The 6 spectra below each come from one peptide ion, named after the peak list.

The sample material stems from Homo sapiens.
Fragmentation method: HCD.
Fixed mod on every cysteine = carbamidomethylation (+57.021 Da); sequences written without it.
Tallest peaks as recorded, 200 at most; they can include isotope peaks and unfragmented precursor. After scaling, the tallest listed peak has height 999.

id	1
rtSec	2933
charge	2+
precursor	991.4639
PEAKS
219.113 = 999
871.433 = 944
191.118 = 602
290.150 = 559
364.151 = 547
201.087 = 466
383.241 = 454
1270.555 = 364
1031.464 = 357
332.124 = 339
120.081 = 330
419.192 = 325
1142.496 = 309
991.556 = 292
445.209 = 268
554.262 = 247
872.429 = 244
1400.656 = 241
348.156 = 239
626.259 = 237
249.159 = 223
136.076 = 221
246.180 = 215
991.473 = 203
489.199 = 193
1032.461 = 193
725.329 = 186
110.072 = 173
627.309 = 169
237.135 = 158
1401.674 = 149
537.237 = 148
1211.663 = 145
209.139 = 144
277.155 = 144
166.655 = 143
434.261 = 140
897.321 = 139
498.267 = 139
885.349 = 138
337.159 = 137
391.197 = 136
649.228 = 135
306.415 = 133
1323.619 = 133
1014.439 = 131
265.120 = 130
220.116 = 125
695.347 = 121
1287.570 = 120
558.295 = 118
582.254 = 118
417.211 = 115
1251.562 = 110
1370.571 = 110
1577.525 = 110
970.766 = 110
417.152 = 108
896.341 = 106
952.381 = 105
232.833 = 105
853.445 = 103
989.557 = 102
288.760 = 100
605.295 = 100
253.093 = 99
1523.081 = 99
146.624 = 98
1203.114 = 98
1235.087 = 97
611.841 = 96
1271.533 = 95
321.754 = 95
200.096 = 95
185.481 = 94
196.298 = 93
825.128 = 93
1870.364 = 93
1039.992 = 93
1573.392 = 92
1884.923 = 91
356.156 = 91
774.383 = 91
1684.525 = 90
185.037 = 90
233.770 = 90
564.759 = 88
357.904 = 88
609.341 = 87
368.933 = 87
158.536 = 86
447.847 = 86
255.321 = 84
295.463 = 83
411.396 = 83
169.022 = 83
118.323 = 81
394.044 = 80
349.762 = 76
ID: AFAQ(deam)YLQQCPFEDHVK (0.99)
Molecular formula: C90H128N22O27S | Calculated monoisotopic mass: 1980.9040 Da | Error: +4.7 ppm | Species: Homo sapiens
Peak assignments: 110.072 [imm(H)] | 120.081 [imm(F)] | 136.076 [imm(Y)] | 191.118 [a2] | 201.087 [AQ(deam) internal] | 209.139 [HV-CO internal] | 219.113 [b2] | 220.116 [b2 M+1] | 237.135 [HV internal] | 246.180 [y2] | 249.159 [YL-CO internal] | 253.093 [DH internal] | 277.155 [YL internal] | 290.150 [b3] | 348.156 [FAQ(deam) internal] | 364.151 [AQ(deam)Y internal] | 383.241 [y3] | 391.197 [a4] | 419.192 [b4] | 489.199 [PFED internal] | 498.267 [y4] | 554.262 [a5] | 582.254 [b5] | 626.259 [PFEDH internal] | 627.309 [y5] | 695.347 [b6] | 725.329 [PFEDHV internal] | 774.383 [y6] | 871.433 [y7] | 1014.439 [y8-NH3] | 1031.464 [y8] | 1032.461 [y8 M+1] | 1142.496 [y9-NH3] | 1270.555 [y10-NH3] | 1287.570 [y10] | 1400.656 [y11]

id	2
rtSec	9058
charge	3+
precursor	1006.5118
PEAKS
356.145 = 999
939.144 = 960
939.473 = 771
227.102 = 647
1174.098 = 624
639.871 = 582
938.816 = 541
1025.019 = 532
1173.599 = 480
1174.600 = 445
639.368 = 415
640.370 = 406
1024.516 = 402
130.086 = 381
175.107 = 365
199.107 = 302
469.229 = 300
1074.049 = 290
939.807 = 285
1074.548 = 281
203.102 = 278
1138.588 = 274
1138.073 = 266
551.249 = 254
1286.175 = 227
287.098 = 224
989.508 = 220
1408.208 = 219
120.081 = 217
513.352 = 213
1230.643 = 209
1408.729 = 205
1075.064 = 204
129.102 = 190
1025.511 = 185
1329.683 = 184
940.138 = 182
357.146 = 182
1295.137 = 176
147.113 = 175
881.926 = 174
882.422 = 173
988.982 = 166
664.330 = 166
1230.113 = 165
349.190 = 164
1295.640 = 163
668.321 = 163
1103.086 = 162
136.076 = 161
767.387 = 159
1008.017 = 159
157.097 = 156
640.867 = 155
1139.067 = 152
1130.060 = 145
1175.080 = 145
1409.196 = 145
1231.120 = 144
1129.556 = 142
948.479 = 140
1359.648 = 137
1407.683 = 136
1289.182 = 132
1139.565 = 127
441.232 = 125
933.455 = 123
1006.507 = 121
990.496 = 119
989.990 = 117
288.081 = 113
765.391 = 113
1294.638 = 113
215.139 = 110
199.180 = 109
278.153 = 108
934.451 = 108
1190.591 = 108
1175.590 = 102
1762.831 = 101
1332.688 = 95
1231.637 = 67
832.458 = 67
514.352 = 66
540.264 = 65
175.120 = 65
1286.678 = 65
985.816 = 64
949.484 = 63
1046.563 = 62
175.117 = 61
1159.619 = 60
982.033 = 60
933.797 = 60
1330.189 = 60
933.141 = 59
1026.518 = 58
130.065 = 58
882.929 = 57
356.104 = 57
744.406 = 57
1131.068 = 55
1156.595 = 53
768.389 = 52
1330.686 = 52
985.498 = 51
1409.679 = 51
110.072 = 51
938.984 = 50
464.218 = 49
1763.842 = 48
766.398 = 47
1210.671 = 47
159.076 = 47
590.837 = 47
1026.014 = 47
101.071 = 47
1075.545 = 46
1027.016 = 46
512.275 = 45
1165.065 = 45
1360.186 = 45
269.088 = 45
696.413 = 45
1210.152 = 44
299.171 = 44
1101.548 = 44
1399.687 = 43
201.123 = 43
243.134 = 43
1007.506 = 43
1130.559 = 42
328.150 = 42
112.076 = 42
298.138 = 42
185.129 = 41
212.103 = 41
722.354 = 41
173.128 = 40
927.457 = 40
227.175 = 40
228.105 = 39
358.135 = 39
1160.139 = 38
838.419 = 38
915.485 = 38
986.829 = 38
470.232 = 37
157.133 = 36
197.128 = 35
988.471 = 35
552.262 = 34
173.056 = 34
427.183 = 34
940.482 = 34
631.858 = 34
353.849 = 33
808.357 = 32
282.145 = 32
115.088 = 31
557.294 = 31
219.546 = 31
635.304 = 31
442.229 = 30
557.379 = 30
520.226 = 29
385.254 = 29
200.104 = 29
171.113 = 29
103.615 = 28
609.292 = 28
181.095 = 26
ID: TTPEEIAQVATISANGDKEIGNIISDAMK selected as M+1 (0.90)
Molecular formula: C127H214N34O48S | Calculated monoisotopic mass: 3015.5070 Da | Species: Homo sapiens
Peak assignments: 101.071 [imm(Q)] | 129.102 [y1-H2O] | 130.086 [y1-NH3] | 147.113 [y1] | 175.107 [a2] | 203.102 [b2] | 278.153 [y2] | 282.145 [b3-H2O] | 287.098 [NGD internal] | 299.171 [AQV internal] | 328.150 [TPE internal] | 349.190 [y3] | 356.145 [PEE internal] | 357.146 [PEE internal M+1] | 358.135 [ANGD internal] | 442.229 [EIAQ internal] | 464.218 [y4] | 469.229 [PEEI internal] | 470.232 [PEEI internal M+1] | 540.264 [PEEIA internal] | 551.249 [y5] | 664.330 [y6] | 668.321 [PEEIAQ internal] | 838.419 [y16++] | 881.926 [y17++] | 882.422 [y17++ M+1] | 882.929 [y17++ M+2] | 948.479 [y9] | 949.484 [y9 M+1] | 988.982 [y19++] | 1024.516 [y20++] | 1025.019 [y20++ M+1] | 1074.049 [y21++] | 1074.548 [y21++ M+1] | 1129.556 [y22-NH3++] | 1130.060 [y22-NH3++ M+1] | 1130.559 [y22-NH3++ M+2] | 1131.068 [y22-NH3++ M+3] | 1138.073 [y22++] | 1165.065 [y23-NH3++] | 1173.599 [y23++] | 1174.098 [y23++ M+1] | 1174.600 [y23++ M+2] | 1190.591 [y11] | 1294.638 [y25++] | 1295.137 [y25++ M+1] | 1295.640 [y25++ M+2] | 1407.683 [y27++] | 1762.831 [y17] | 1763.842 [y17 M+1]

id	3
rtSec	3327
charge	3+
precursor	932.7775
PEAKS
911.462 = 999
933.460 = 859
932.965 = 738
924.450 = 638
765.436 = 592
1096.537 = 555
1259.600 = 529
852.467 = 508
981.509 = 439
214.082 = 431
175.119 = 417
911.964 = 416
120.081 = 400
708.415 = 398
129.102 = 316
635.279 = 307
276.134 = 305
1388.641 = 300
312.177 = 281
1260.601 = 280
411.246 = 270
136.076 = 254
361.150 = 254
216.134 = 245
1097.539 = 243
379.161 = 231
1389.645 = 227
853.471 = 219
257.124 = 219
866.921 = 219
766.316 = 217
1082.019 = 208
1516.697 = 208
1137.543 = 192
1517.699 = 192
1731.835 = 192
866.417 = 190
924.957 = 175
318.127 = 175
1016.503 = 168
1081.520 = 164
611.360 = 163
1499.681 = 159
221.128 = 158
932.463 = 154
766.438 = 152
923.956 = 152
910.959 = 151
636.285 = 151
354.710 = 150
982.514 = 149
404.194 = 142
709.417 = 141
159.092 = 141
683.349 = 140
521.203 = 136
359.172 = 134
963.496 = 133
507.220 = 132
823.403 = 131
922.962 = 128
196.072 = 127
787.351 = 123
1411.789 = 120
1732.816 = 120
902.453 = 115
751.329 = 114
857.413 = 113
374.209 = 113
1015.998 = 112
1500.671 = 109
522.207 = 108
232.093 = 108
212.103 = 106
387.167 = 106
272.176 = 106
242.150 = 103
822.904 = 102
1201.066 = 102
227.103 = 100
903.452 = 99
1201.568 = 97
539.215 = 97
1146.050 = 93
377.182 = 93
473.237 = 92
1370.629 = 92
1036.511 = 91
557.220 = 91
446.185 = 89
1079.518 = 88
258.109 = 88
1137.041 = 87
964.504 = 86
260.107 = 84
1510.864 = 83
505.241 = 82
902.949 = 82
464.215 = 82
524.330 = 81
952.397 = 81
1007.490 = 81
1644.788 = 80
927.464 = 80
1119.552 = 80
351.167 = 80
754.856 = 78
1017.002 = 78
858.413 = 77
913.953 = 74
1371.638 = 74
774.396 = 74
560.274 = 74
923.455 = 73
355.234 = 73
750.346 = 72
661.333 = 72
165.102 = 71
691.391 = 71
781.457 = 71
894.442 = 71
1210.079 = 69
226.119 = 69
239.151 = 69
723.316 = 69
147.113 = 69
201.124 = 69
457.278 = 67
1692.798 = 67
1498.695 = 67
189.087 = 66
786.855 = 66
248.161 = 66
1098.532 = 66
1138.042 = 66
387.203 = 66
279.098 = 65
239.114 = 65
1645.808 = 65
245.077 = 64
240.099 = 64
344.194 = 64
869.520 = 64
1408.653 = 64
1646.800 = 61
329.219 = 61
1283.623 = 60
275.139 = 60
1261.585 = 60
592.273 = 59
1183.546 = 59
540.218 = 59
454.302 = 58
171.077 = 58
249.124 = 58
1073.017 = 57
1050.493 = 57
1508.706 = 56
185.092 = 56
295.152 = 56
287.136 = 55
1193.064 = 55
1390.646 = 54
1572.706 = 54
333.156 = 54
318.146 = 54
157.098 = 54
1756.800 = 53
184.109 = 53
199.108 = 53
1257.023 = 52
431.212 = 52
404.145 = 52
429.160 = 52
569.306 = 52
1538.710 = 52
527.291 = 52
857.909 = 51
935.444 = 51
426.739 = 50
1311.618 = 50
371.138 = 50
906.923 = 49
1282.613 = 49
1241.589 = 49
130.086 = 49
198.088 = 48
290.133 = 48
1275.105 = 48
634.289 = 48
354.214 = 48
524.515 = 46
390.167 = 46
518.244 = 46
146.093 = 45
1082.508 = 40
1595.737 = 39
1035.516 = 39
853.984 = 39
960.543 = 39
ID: (carb)-STFQQMWISKQEYDESGPSIVHR (0.99)
Molecular formula: C122H182N34O40S | Calculated monoisotopic mass: 2795.2973 Da | Error: +4.8 ppm
Peak assignments: 120.081 [imm(F)] | 136.076 [imm(Y)] | 157.098 [PS-CO internal] | 159.092 [imm(W)] | 175.119 [y1] | 185.092 [PS internal] | 201.124 [IS internal] | 214.082 [b2-H2O] | 216.134 [SK internal] | 221.128 [TF-CO internal] | 232.093 [b2] | 240.099 [QE-H2O internal] | 245.077 [DE internal] | 249.124 [TF internal] | 257.124 [QQ internal] | 258.109 [QE internal] | 260.107 [QM internal] | 276.134 [FQ internal] | 279.098 [YD internal] | 290.133 [MW-CO internal] | 295.152 [y2-NH3] | 312.177 [y2] | 318.127 [MW internal] | 329.219 [ISK internal] | 344.194 [SKQ internal] | 351.167 [a3] | 354.710 [y6++] | 359.172 [TFQ-H2O internal] | 361.150 [b3-H2O] | 377.182 [TFQ internal] | 379.161 [b3] | 387.203 [WIS internal] | 404.194 [FQQ internal] | 411.246 [y3] | 426.739 [y8++] | 431.212 [MWI internal] | 446.185 [QMW internal] | 457.278 [ISKQ internal] | 473.237 [SKQE internal] | 505.241 [TFQQ internal] | 507.220 [b4] | 518.244 [MWIS internal] | 524.330 [y4] | 611.360 [y5] | 635.279 [b5] | 636.285 [b5 M+1] | 691.391 [y6-NH3] | 708.415 [y6] | 709.417 [y6 M+1] | 750.346 [y13-NH3++] | 765.436 [y7] | 766.316 [b6] | 766.438 [y7 M+1] | 822.904 [y14++] | 823.403 [y14++ M+1] | 852.467 [y8] | 853.471 [y8 M+1] | 857.413 [y15-H2O++] | 857.909 [y15-H2O++ M+1] | 858.413 [y15-H2O++ M+2] | 866.417 [y15++] | 866.921 [y15++ M+1] | 913.953 [y16-H2O++] | 922.962 [y16++] | 952.397 [b7] | 963.496 [y9-H2O] | 964.504 [y9-H2O M+1] | 981.509 [y9] | 982.514 [y9 M+1] | 1007.490 [y17-NH3++] | 1015.998 [y17++] | 1016.503 [y17++ M+1] | 1017.002 [y17++ M+2] | 1079.518 [y10-NH3] | 1081.520 [y18++] | 1082.019 [y18++ M+1] | 1096.537 [y10] | 1097.539 [y10 M+1] | 1137.041 [y19-NH3++] | 1137.543 [y19-NH3++ M+1] | 1138.042 [y19-NH3++ M+2] | 1201.066 [y20-NH3++] | 1201.568 [y20-NH3++ M+1] | 1241.589 [y11-H2O] | 1259.600 [y11] | 1260.601 [y11 M+1] | 1370.629 [y12-H2O] | 1371.638 [y12-H2O M+1] | 1388.641 [y12] | 1389.645 [y12 M+1] | 1390.646 [y12 M+2] | 1498.695 [y13-H2O] | 1499.681 [y13-NH3] | 1516.697 [y13] | 1517.699 [y13 M+1] | 1644.788 [y14] | 1731.835 [y15]

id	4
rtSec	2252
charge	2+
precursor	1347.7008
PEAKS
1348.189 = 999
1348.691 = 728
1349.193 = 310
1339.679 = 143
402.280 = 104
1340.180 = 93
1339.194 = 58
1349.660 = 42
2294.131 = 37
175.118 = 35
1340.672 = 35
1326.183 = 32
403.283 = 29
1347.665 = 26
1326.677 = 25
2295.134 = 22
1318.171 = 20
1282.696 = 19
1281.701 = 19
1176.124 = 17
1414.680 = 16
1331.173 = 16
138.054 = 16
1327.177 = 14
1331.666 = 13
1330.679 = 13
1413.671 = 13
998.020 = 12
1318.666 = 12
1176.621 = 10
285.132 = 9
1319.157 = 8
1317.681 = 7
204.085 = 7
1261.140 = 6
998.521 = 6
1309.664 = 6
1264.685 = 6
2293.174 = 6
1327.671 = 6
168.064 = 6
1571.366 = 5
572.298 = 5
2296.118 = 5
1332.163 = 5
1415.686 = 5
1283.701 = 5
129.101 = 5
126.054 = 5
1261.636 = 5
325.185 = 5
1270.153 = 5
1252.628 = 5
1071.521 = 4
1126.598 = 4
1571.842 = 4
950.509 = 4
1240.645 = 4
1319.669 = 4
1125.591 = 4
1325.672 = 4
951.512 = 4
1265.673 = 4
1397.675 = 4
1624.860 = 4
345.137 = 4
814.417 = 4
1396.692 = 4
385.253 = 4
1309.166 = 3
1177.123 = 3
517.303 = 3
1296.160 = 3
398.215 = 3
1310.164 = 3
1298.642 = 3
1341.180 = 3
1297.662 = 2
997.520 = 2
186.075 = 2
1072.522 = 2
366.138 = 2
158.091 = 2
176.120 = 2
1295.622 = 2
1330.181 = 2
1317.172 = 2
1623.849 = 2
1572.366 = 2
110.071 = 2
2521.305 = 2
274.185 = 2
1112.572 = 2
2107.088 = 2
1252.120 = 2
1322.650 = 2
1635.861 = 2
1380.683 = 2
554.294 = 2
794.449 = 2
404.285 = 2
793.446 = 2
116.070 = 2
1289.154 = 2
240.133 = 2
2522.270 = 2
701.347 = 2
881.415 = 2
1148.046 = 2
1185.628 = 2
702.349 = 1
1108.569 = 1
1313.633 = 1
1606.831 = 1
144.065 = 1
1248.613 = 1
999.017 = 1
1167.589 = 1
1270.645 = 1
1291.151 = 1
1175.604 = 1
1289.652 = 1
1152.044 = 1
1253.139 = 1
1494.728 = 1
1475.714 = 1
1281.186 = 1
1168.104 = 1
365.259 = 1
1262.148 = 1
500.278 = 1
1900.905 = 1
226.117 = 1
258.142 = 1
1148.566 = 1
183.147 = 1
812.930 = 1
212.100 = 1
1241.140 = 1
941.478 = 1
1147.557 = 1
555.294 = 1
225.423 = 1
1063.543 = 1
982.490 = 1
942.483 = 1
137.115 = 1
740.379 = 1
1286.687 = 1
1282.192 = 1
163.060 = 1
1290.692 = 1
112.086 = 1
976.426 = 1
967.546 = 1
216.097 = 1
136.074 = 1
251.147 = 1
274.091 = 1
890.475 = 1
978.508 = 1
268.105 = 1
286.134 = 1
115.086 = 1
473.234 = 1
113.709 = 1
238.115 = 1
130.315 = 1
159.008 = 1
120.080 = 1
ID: TNEKVELQELNDRFANYIDKVR (0.99)
Molecular formula: C117H188N34O39 | Calculated monoisotopic mass: 2693.3773 Da | Error: +3.6 ppm | Species: Homo sapiens
Peak assignments: 112.086 [imm(R-NH3)] | 120.080 [imm(F)] | 136.074 [imm(Y)] | 158.091 [y1-NH3] | 175.118 [y1] | 176.120 [y1 M+1] | 216.097 [b2] | 274.185 [y2] | 345.137 [b3] | 385.253 [y3-NH3] | 402.280 [y3] | 403.283 [y3 M+1] | 404.285 [y3 M+2] | 473.234 [b4] | 500.278 [y4-NH3] | 517.303 [y4] | 554.294 [b5-H2O] | 555.294 [b5-H2O M+1] | 572.298 [b5] | 701.347 [b6] | 793.446 [y6] | 794.449 [y6 M+1] | 814.417 [b7] | 890.475 [y7-NH3] | 997.520 [y16++] | 1071.521 [b9] | 1072.522 [b9 M+1] | 1108.569 [y9-NH3] | 1125.591 [y9] | 1126.598 [y9 M+1] | 1167.589 [b10-NH3] | 1175.604 [y19++] | 1252.120 [b21-NH3++] | 1252.628 [b21-NH3++ M+1] | 1253.139 [b21-NH3++ M+2] | 1264.685 [y10-NH3] | 1270.645 [a11] | 1281.701 [y10] | 1282.696 [y10 M+1] | 1283.701 [y10 M+2] | 1298.642 [b11] | 1413.671 [b12] | 1414.680 [b12 M+1] | 1415.686 [b12 M+2] | 1606.831 [y13-NH3] | 1623.849 [y13] | 1624.860 [y13 M+1]

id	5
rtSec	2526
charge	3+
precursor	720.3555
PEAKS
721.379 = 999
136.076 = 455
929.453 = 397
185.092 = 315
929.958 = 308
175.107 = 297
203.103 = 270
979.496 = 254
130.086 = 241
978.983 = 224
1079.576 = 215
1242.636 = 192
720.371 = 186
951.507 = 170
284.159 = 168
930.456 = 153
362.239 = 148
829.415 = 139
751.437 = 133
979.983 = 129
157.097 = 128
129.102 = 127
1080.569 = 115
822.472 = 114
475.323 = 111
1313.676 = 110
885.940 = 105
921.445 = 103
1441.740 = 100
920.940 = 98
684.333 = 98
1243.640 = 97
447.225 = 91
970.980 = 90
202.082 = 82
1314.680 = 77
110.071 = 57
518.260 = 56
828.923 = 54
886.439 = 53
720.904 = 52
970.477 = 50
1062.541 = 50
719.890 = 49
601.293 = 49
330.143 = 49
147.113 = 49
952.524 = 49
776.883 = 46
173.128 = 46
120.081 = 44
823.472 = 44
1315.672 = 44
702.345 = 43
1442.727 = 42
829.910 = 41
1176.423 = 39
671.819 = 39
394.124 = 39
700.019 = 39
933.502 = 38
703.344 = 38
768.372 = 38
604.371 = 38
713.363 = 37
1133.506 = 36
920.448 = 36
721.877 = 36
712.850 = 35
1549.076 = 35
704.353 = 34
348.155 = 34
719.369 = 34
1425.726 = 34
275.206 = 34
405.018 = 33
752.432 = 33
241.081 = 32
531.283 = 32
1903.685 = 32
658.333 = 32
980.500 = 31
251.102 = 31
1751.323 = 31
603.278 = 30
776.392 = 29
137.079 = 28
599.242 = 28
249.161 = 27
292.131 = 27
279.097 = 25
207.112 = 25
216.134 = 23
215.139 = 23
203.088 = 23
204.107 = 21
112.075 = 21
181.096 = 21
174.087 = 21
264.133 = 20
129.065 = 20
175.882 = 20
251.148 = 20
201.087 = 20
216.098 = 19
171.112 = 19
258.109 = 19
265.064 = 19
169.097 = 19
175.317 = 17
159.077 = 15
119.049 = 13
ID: TTVSNSQQAYQEAFEISKK (0.99)
Molecular formula: C93H147N25O34 | Calculated monoisotopic mass: 2158.0542 Da | Error: -4.4 ppm | Species: Homo sapiens
Peak assignments: 120.081 [imm(F)] | 129.102 [y1-H2O] | 130.086 [y1-NH3] | 136.076 [imm(Y)] | 137.079 [imm(Y) M+1] | 147.113 [y1] | 174.087 [SN-CO internal] | 175.107 [a2] | 185.092 [b2-H2O] | 201.087 [EA internal] | 202.082 [SN internal] | 203.088 [SN internal M+1] | 203.103 [b2] | 204.107 [b2 M+1] | 216.098 [SQ internal] | 216.134 [SK internal] | 258.109 [QE internal] | 264.133 [YQ-CO internal] | 275.206 [y2] | 284.159 [b3-H2O] | 292.131 [YQ internal] | 330.143 [NSQ internal] | 348.155 [EAF internal] | 362.239 [y3] | 475.323 [y4] | 531.283 [y9-H2O++] | 604.371 [y5] | 712.850 [y12-NH3++] | 751.437 [y6] | 776.392 [y13-H2O++] | 776.883 [y13-NH3++] | 822.472 [y7] | 823.472 [y7 M+1] | 828.923 [y14++] | 885.940 [y15++] | 886.439 [y15++ M+1] | 920.448 [y16-H2O++] | 920.940 [y16-NH3++] | 921.445 [y16-NH3++ M+1] | 929.453 [y16++] | 929.958 [y16++ M+1] | 930.456 [y16++ M+2] | 933.502 [y8-H2O] | 951.507 [y8] | 970.477 [y17-NH3++] | 970.980 [y17-NH3++ M+1] | 978.983 [y17++] | 1062.541 [y9-NH3] | 1079.576 [y9] | 1242.636 [y10] | 1243.640 [y10 M+1] | 1313.676 [y11] | 1314.680 [y11 M+1] | 1315.672 [y11 M+2] | 1441.740 [y12]

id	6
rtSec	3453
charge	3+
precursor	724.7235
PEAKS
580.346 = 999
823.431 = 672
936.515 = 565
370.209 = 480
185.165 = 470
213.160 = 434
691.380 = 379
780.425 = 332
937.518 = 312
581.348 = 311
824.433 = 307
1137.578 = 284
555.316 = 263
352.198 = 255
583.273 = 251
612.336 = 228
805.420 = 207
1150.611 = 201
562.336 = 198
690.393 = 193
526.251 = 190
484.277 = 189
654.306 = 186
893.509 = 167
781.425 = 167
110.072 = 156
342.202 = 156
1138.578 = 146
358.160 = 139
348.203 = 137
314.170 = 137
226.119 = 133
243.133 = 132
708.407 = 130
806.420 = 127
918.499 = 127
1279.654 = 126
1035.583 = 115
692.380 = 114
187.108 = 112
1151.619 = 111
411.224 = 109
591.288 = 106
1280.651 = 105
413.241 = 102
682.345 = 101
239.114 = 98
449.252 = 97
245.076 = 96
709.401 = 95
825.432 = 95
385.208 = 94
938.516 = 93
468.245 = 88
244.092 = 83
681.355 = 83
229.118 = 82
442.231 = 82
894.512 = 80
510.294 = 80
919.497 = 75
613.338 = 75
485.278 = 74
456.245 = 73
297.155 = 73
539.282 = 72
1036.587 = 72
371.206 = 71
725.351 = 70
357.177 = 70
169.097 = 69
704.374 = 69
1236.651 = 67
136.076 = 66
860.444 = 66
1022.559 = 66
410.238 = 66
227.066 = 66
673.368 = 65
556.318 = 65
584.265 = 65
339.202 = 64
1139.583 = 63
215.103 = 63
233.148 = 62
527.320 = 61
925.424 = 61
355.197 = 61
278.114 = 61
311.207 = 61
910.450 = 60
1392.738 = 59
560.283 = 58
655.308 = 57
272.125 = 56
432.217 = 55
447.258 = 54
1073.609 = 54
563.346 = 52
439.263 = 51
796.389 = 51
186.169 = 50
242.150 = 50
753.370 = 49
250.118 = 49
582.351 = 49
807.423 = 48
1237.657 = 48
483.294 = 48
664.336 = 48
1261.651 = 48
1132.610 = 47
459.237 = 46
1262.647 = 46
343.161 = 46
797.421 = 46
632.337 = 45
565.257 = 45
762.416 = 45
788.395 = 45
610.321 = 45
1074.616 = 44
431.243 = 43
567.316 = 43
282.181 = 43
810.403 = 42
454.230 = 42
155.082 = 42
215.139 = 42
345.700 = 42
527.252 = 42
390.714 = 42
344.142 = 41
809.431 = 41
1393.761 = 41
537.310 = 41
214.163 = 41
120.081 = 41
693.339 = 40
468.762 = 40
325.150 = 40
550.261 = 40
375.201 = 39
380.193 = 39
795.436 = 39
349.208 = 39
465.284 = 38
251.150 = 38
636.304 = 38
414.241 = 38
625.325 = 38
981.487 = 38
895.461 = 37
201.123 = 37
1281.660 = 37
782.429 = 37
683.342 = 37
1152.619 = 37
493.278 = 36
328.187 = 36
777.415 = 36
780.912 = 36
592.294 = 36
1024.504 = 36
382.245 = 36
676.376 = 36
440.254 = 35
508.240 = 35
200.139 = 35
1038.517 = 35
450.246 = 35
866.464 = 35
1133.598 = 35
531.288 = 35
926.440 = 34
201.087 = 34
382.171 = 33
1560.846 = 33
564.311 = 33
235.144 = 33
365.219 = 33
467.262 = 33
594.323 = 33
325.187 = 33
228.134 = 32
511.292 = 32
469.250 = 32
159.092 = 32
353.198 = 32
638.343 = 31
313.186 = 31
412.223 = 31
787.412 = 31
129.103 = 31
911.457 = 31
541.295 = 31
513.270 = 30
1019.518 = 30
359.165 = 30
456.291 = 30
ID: VLEAAAGPALEDVLDQPLHTL (0.99)
Molecular formula: C97H158N24O32 | Calculated monoisotopic mass: 2171.1474 Da | Error: +0.6 ppm | Species: Homo sapiens
Peak assignments: 110.072 [imm(H)] | 155.082 [GP internal] | 169.097 [PA internal] | 185.165 [a2] | 186.169 [a2 M+1] | 187.108 [DV-CO internal] | 201.087 [EA internal] | 201.123 [LD-CO internal] | 213.160 [b2] | 214.163 [b2 M+1] | 215.103 [DV internal] | 215.139 [y2-H2O] | 226.119 [QP internal] | 227.066 [ED-H2O internal] | 229.118 [LD internal] | 233.148 [y2] | 239.114 [HT internal] | 242.150 [y4++] | 243.133 [LE internal] | 244.092 [DQ internal] | 245.076 [ED internal] | 251.150 [LH internal] | 272.125 [EAA internal] | 282.181 [PAL internal] | 297.155 [AAGP internal] | 314.170 [LEA internal] | 328.187 [DVL internal] | 339.202 [QPL internal] | 342.202 [b3] | 343.161 [EAAA internal] | 345.700 [y6-H2O++] | 348.203 [PLH internal] | 349.208 [PLH internal M+1] | 352.198 [y3-H2O] | 353.198 [y3-H2O M+1] | 357.177 [LDQ internal] | 358.160 [LED internal] | 359.165 [LED internal M+1] | 370.209 [y3] | 385.208 [LEAA internal] | 411.224 [PALE internal] | 412.223 [PALE internal M+1] | 413.241 [b4] | 414.241 [b4 M+1] | 449.252 [PLHT internal] | 454.230 [LDQP internal] | 456.245 [VLDQ internal] | 465.284 [y4-H2O] | 468.762 [y8++] | 483.294 [y4] | 484.277 [b5] | 485.278 [b5 M+1] | 526.251 [PALED internal] | 527.252 [PALED internal M+1] | 527.320 [a6] | 555.316 [b6] | 556.318 [b6 M+1] | 562.336 [y5-H2O] | 580.346 [y5] | 581.348 [y5 M+1] | 582.351 [y5 M+2] | 594.323 [b7-H2O] | 612.336 [b7] | 613.338 [b7 M+1] | 690.393 [y6-H2O] | 691.380 [b8-H2O] | 692.380 [b8-H2O M+1] | 708.407 [y6] | 762.416 [b9-H2O] | 780.425 [b9] | 780.912 [y14++] | 781.425 [b9 M+1] | 782.429 [b9 M+2] | 805.420 [y7-H2O] | 806.420 [y7-H2O M+1] | 807.423 [y7-H2O M+2] | 809.431 [y15++] | 823.431 [y7] | 824.433 [y7 M+1] | 825.432 [y7 M+2] | 893.509 [b10] | 894.512 [b10 M+1] | 918.499 [y8-H2O] | 919.497 [y8-H2O M+1] | 936.515 [y8] | 937.518 [y8 M+1] | 938.516 [y8 M+2] | 1022.559 [b11] | 1035.583 [y9] | 1036.587 [y9 M+1] | 1132.610 [y10-H2O] | 1137.578 [b12] | 1138.578 [b12 M+1] | 1139.583 [b12 M+2] | 1150.611 [y10] | 1151.619 [y10 M+1] | 1152.619 [y10 M+2] | 1236.651 [b13] | 1237.657 [b13 M+1] | 1261.651 [y11-H2O] | 1262.647 [y11-H2O M+1] | 1279.654 [y11] | 1280.651 [y11 M+1] | 1281.660 [y11 M+2] | 1392.738 [y12]